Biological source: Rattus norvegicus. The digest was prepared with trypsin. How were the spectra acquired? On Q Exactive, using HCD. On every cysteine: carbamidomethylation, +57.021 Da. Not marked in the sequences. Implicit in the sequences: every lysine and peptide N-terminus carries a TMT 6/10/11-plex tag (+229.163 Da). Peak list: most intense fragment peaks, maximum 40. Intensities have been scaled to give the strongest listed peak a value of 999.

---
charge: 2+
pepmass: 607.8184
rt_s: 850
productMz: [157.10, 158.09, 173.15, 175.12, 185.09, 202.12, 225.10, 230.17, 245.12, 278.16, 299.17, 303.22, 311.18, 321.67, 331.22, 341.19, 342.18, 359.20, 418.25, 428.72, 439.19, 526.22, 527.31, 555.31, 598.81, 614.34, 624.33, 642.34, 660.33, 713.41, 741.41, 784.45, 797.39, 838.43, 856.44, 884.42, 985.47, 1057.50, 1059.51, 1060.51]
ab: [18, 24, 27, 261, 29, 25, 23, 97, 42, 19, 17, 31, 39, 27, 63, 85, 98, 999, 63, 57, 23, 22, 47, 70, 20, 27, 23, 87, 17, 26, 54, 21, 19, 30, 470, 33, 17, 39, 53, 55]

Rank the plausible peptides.
TSHSVDPSR, probability 0.99

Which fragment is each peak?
[(175.12, "y1"), (359.20, "y3"), (660.33, "y6"), (797.39, "y7"), (884.42, "y8"), (331.22, "b1"), (418.25, "b2"), (555.31, "b3"), (642.34, "b4"), (321.67, "b4^2"), (741.41, "b5"), (856.44, "b6"), (428.72, "b6^2"), (158.09, "y1-NH3"), (245.12, "y2-NH3"), (341.19, "y3-H2O"), (342.18, "y3-NH3"), (624.33, "b4-H2O"), (838.43, "b6-H2O"), (303.22, "a1"), (527.31, "a3"), (614.34, "a4"), (713.41, "a5"), (598.81, "parent-H2O^2"), (157.10, "PS-CO internal"), (185.09, "PS internal"), (225.10, "SH internal"), (439.19, "HSVD internal"), (230.17, "cleaved tag")]